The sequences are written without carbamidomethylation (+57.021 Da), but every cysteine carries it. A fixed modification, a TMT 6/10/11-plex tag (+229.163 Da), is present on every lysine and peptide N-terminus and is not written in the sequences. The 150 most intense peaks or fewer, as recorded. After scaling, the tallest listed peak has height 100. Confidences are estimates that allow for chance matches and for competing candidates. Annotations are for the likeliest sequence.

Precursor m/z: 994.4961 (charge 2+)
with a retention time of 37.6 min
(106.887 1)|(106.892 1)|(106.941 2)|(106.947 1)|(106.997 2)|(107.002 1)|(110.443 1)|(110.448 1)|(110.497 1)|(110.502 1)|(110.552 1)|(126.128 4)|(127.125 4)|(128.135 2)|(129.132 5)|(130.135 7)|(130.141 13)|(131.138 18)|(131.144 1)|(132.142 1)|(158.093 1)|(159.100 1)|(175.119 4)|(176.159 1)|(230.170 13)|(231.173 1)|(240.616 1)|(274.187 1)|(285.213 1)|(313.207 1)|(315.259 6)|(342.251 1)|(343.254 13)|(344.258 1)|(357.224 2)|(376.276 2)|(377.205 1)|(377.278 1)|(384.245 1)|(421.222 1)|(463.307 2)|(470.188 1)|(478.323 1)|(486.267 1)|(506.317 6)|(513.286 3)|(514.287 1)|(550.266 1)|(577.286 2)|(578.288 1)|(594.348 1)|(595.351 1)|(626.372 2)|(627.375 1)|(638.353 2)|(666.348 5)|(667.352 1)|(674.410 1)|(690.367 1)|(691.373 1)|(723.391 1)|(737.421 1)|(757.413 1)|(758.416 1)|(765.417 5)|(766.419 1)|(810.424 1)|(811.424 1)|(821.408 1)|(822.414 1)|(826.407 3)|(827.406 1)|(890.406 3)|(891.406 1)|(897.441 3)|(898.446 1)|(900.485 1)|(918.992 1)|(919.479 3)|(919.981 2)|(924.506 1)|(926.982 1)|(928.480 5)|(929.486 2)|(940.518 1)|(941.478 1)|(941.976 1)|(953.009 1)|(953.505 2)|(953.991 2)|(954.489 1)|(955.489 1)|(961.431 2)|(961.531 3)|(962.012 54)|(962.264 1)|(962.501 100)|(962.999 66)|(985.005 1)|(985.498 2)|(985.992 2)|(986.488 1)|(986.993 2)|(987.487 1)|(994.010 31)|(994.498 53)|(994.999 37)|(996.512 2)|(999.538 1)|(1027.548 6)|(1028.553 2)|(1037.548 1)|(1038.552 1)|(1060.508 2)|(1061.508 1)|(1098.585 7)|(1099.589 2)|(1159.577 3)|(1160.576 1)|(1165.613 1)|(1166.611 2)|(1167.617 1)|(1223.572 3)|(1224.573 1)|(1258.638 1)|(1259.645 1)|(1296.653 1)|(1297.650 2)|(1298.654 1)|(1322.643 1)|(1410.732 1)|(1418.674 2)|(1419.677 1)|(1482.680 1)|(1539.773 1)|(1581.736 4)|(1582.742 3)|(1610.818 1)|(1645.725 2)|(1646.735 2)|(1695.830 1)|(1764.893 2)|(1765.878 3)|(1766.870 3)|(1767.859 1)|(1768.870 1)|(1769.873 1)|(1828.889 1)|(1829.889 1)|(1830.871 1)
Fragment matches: 175.119 y1, 274.187 y2, 421.222 y3, 550.266 y4, 890.406 y7, 961.431 y8, 1060.508 y9, 1223.572 y10, 1322.643 y11, 1482.680 y12, 1645.725 y13, 343.254 b1, 506.317 b2, 666.348 b3, 765.417 b4, 928.480 b5, 1027.548 b6, 1098.585 b7, 158.093 y1-NH3, 357.224 y3-CH4SO, 486.267 y4-CH4SO, 826.407 y7-CH4SO, 897.441 y8-CH4SO, 996.512 y9-CH4SO, 1159.577 y10-CH4SO, 1258.638 y11-CH4SO, 1418.674 y12-CH4SO, 1581.736 y13-CH4SO, 315.259 a1, 478.323 a2, 638.353 a3, 737.421 a4, 900.485 a5, 962.501 parent-CH4SO^2, 985.498 parent-H2O^2, 994.498 parent^2, 470.188 internal PNEE, 230.170 intact tag, 126.128 reporter, 127.125 reporter, 128.135 reporter, 129.132 reporter, 130.135 reporter, 130.141 reporter, 131.138 reporter, 131.144 reporter, 132.142 reporter 13C, 231.173 intact tag 13C, 344.258 b1 13C, 667.352 b3 13C, 766.419 b4 13C, 827.406 y7-CH4SO 13C, 891.406 y7 13C, 898.446 y8-CH4SO 13C, 929.486 b5 13C, 962.999 parent-CH4SO^2 13C, 985.992 parent-H2O^2 13C, 986.488 parent-H2O^2 13C2, 986.993 parent-H2O^2 13C3, 994.999 parent^2 13C, 1028.553 b6 13C, 1061.508 y9 13C, 1099.589 b7 13C, 1160.576 y10-CH4SO 13C, 1224.573 y10 13C, 1259.645 y11-CH4SO 13C, 1419.677 y12-CH4SO 13C, 1582.742 y13-CH4SO 13C, 1646.735 y13 13C
Top hit: IYCVYVAPNEEM(+15.99)VR (0.99)
Elemental formula: C85[13C]4H139N20[15N]O26S2
Calculated mass: 1986.9746 Da
Backbone bonds with an ion: 11 of 13
Species: Oceanidesulfovibrio marinus
Measured neutral mass: 1986.978 Da
Probably mixed in: M(+15.99)AEIMGANISEMSK (2+, m/z 993.51): 376.276 y1, 463.307 y2, 577.286 b3, 594.348 y3, 690.367 b4, 723.391 y4, 810.424 y5, 821.408 b5, 1037.548 y7, 1165.613 y9, 1296.653 y10

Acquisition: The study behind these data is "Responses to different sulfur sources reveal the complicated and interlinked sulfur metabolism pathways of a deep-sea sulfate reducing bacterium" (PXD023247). Sampled organism(s): Oceanidesulfovibrio marinus. The protease used was trypsin. Acquired on Q Exactive Plus with HCD.